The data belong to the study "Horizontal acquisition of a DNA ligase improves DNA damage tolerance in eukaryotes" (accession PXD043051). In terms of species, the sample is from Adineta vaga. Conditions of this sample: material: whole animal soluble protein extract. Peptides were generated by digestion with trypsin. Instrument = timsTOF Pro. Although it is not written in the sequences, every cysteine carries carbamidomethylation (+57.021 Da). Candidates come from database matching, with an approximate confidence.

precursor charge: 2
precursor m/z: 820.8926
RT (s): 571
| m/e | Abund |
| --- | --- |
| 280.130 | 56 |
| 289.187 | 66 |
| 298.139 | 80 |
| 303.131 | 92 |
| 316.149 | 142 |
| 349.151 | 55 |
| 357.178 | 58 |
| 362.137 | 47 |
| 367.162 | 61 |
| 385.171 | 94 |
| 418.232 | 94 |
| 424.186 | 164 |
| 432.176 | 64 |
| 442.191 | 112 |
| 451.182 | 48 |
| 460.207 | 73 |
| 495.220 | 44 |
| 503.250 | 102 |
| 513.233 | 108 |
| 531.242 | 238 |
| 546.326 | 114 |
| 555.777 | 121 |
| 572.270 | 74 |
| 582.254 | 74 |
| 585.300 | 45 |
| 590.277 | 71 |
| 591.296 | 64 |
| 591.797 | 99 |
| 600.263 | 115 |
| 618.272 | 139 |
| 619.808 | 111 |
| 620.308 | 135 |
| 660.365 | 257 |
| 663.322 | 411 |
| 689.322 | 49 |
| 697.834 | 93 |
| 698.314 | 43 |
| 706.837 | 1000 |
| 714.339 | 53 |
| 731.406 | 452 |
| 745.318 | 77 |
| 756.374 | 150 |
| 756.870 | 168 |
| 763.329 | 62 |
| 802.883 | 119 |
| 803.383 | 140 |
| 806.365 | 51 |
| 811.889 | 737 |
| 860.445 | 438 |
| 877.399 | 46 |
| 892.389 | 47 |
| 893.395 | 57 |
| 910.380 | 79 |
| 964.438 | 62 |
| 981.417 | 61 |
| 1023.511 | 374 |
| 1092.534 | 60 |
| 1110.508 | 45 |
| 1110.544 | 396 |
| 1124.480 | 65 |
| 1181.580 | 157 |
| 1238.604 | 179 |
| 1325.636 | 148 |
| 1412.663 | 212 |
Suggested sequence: EVSSGASYEANKEAAK, very strong
Mods: none; Mass error: +1.0 ppm; Cleavages seen: 13 of 15; Protein match: Uncharacterized protein (EDS130_LOCUS8508, A0A815FEY7)
Peak assignments: 706.837: y(14)(2+), 811.889: prec-H2O(2+), 731.406: y(7), 860.445: y(8), 663.322: y(13)(2+), 1110.544: y(10), 1023.511: y(9), 660.365: y(6), 531.242: b(6), 1412.663: y(14), 1238.604: y(12), 756.870: y(15)(2+) M+1, 1181.580: y(11), 756.374: y(15)(2+), 1325.636: y(13), 316.149: b(3), 618.272: b(7), 620.308: y(12)(2+) M+1, 555.777: y(10)(2+), 600.263: b(7)-H2O, 546.326: y(5), 442.191: b(5)-H2O, 619.808: y(12)(2+), 513.233: b(6)-H2O, 503.250: y(9)-H2O(2+), 385.171: b(4)-H2O, 418.232: y(4), 697.834: y(14)-H2O(2+), 303.131: int(SSGA), 298.139: b(3)-H2O, 910.380: b(9), 460.207: b(5), 590.277: a(7), 289.187: y(3), 591.296: y(11)(2+), 763.329: b(8)-H2O, 981.417: b(10), 1092.534: y(10)-H2O, 451.182: int(ASYE)